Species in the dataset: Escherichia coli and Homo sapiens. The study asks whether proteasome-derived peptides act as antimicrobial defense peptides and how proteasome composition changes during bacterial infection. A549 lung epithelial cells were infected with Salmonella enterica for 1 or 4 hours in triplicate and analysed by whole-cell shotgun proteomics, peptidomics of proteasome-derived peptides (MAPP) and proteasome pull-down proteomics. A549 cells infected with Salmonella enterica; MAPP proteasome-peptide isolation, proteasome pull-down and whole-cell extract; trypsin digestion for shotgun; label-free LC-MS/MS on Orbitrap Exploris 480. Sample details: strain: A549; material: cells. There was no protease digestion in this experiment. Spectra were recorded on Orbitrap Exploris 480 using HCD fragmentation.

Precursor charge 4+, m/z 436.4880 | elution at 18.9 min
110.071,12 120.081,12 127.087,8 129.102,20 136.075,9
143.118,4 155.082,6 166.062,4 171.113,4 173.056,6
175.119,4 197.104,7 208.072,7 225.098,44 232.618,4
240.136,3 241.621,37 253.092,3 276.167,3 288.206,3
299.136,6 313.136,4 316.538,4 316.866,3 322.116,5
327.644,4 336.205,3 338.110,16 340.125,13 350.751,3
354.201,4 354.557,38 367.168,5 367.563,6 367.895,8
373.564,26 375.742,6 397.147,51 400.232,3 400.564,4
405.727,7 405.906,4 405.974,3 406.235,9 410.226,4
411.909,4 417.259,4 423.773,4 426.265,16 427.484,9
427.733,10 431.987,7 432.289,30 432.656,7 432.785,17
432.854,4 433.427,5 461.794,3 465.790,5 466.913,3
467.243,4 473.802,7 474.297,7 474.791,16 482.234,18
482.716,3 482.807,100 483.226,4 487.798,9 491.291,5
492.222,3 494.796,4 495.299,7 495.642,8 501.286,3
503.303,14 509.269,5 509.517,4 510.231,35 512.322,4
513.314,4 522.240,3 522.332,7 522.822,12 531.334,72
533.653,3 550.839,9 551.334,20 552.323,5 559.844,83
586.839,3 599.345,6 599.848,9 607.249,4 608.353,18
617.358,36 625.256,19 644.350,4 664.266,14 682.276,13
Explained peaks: H immonium = 110.07 | internal GP-28 = 127.09 | Y immonium = 136.08 | internal GL-28 = 143.12 | internal GP = 155.08 | internal GL = 171.11 | internal DG = 173.06 | a2 = 197.10 | b2 = 225.10 | internal HD = 253.09 | y2 = 288.21 | b6^2 = 313.14 | b3-18 = 322.12 | b3 = 340.13 | y5^2 = 350.75 | y8^3 = 354.56 | y9^3 = 373.56 | b4 = 397.15 | y10^3 = 411.91 | y6-17^2 = 423.77 | prec-18^4 = 431.99 | y7-18^2 = 473.80 | y7-17^2 = 474.30 | a5 = 482.23 | y7^2 = 482.81 | b5-18 = 492.22 | b5 = 510.23 | y8-18^2 = 522.33 | y8-17^2 = 522.82 | y8^2 = 531.33 | y9-18^2 = 550.84 | y9-17^2 = 551.33 | y9^2 = 559.84 | b6-18 = 607.25 | y10-18^2 = 608.35 | y10^2 = 617.36 | b6 = 625.26 | b7-18 = 664.27 | b7 = 682.28
Peptide call: SHDGLDGPTYKKRRL, probability 99%
Mass error: +0.3 ppm
Explained intensity: 63%
Backbone bonds with an ion: 9 of 14
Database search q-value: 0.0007